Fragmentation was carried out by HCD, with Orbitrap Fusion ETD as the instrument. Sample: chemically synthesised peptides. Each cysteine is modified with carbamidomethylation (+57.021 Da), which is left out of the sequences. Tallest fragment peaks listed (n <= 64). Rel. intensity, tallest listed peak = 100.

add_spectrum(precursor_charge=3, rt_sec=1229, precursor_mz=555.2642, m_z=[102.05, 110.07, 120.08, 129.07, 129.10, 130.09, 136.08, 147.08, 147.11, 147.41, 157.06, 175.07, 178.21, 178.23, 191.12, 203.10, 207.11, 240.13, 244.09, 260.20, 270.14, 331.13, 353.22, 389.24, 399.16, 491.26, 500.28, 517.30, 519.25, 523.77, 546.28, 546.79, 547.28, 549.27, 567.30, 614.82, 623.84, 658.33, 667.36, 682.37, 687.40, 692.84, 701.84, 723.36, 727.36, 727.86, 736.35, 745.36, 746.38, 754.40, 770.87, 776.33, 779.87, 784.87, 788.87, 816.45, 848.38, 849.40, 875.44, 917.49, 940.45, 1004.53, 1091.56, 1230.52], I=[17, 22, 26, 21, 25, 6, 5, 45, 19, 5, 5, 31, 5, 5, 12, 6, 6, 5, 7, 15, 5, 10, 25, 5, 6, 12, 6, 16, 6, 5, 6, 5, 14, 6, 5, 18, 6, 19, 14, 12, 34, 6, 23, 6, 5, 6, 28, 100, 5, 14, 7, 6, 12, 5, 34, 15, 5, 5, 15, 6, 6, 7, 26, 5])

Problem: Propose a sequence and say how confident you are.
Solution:
* SSSSSHSSTEGLQELK (almost certain, 99%)

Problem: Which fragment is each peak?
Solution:
102.05: imm E
110.07: imm H
129.10: y1-H2O+
130.09: y1-NH3+
147.08: a2+
147.11: y1+
157.06: b2-H2O+
175.07: b2+
244.09: b3-H2O+
260.20: y2+
331.13: b4-H2O+
389.24: y3+
399.16: SSSH internal
500.28: y4-NH3+
517.30: y4+
546.28: y10++
546.79: y10++ iso1
614.82: y11++
658.33: y12++
687.40: y6+
692.84: y13-H2O++
701.84: y13++
736.35: y14-H2O++
745.36: y14++
779.87: y15-H2O++
788.87: y15++
816.45: y7+
917.49: y8+
1004.53: y9+
1091.56: y10+

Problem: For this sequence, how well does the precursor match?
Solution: The error is +0.7 ppm relative to the theoretical m/z of 555.2638.

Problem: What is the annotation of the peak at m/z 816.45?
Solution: That's y7+ at m/z 816.45, in other words the last 7 residues (EGLQELK), charge 1+.

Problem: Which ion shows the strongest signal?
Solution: That peak, m/z 745.36, is y14++: the last 14 residues (SSSHSSTEGLQELK), charge 2+.